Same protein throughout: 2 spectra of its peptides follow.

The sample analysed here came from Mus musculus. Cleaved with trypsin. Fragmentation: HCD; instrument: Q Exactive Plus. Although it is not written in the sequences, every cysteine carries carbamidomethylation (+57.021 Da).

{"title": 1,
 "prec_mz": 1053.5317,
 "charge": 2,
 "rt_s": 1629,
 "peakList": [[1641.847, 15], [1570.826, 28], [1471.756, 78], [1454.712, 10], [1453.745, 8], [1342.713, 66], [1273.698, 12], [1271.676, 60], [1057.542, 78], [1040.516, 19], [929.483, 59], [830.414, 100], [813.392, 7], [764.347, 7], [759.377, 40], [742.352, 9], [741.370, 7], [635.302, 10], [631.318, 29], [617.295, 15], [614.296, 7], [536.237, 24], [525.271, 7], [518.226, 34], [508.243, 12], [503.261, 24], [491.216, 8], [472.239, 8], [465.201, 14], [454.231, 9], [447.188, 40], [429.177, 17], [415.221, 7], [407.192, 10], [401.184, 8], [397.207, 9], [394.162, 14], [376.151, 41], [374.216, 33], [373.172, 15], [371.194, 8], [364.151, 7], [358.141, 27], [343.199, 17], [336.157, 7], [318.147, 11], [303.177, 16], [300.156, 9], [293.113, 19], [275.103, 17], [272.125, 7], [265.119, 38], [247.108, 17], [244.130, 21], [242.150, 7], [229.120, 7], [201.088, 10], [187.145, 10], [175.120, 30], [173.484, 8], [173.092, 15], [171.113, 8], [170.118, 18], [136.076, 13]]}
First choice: EYTAAVEAK(+86.04)QVAQQEAQR (prob. 0.90)
Annotated peaks: 175.120 y1; 303.177 y2; 374.216 y3; 503.261 y4; 631.318 y5; 759.377 y6; 830.414 y7; 929.483 y8; 1057.542 y9; 1271.676 y10; 1342.713 y11; 1471.756 y12; 1570.826 y13; 1641.847 y14; 293.113 b2; 394.162 b3; 465.201 b4; 536.237 b5; 635.302 b6; 764.347 b7; 614.296 y5-NH3; 741.370 y6-H2O; 742.352 y6-NH3; 813.392 y7-NH3; 1040.516 y9-NH3; 1453.745 y12-H2O; 275.103 b2-H2O; 376.151 b3-H2O; 447.188 b4-H2O; 518.226 b5-H2O; 617.295 b6-H2O; 265.119 a2; 508.243 a5; 171.113 AV internal; 173.092 TA internal; 201.088 EA internal; 229.120 VE internal; 242.150 AAV internal; 244.130 TAA internal; 300.156 AVE internal; 318.147 YTA-H2O internal; 336.157 YTA internal; 343.199 K(+86.04)Q internal; 371.194 AAVE internal; 397.207 EAK(+86.04)-H2O internal; 407.192 YTAA internal; 415.221 EAK(+86.04) internal; 136.076 imm Y

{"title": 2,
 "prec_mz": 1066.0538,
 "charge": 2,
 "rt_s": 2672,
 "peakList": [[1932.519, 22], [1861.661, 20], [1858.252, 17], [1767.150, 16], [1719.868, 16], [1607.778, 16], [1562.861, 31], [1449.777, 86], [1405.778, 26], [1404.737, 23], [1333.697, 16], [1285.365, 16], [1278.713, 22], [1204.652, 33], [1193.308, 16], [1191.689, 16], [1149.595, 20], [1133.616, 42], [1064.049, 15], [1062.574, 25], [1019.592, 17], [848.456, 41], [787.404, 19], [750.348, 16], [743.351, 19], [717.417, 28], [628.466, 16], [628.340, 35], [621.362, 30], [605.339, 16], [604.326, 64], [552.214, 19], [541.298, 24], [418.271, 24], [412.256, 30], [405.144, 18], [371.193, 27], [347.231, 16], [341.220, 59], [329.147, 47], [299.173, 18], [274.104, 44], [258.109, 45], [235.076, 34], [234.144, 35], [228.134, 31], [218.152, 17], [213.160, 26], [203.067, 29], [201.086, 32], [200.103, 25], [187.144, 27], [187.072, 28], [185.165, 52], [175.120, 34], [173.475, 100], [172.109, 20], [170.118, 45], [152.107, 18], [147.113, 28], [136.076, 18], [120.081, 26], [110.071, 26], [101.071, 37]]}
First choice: IVQAEGEAEAAK(+86.04)MLGEALSK (prob. 0.90)
Annotated peaks: 147.113 y1; 234.144 y2; 347.231 y3; 418.271 y4; 604.326 y6; 717.417 y7; 848.456 y8; 1062.574 y9; 1133.616 y10; 1204.652 y11; 1333.697 y12; 1404.737 y13; 1719.868 y16; 213.160 b2; 341.220 b3; 412.256 b4; 541.298 b5; 787.404 y15-NH3++; 185.165 a2; 258.109 AEG internal; 299.173 VQA internal; 329.147 QAE internal; 371.193 LGEA internal; 101.071 imm Q

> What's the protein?
Prohibitin-2 (Phb2, O35129).

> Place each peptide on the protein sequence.
EYTAAVEAKQVAQQEAQR (192-209), IVQAEGEAEAAKMLGEALSK (225-244).

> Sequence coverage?
Of the 299 residues in the protein, the peptides cover 38, or 13%.